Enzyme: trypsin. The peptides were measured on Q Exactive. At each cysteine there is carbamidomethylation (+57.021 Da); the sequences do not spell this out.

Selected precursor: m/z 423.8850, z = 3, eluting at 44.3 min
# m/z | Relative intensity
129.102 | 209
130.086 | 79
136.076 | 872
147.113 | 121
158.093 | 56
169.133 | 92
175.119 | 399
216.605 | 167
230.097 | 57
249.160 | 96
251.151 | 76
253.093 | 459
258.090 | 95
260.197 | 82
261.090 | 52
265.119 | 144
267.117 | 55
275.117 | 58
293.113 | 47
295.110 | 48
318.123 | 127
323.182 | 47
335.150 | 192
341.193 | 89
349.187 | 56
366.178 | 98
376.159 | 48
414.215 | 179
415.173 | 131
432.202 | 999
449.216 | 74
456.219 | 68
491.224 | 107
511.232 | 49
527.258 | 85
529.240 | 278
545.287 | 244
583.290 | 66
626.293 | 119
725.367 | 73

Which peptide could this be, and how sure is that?
YLHDPVLPCR (high)

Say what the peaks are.
136.076 immonium Y; 158.093 y1-NH3; 175.119 y1; 216.605 y3^2+; 230.097 internal PC-CO; 249.160 a2; 251.151 internal LH; 253.093 internal HD; 258.090 internal PC; 318.123 y2-NH3; 335.150 y2; 366.178 internal LHD; 414.215 b3; 415.173 y3-NH3; 432.202 y3; 449.216 internal HDPV; 511.232 b4-H2O; 529.240 b4; 545.287 y4; 626.293 b5; 725.367 b6

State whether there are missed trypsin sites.
Zero.

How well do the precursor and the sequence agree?
Theoretical m/z = 423.8851, thus error = -0.3 ppm.

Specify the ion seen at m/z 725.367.
m/z 725.367 is b6: the first 6 residues (YLHDPV), charge 1+.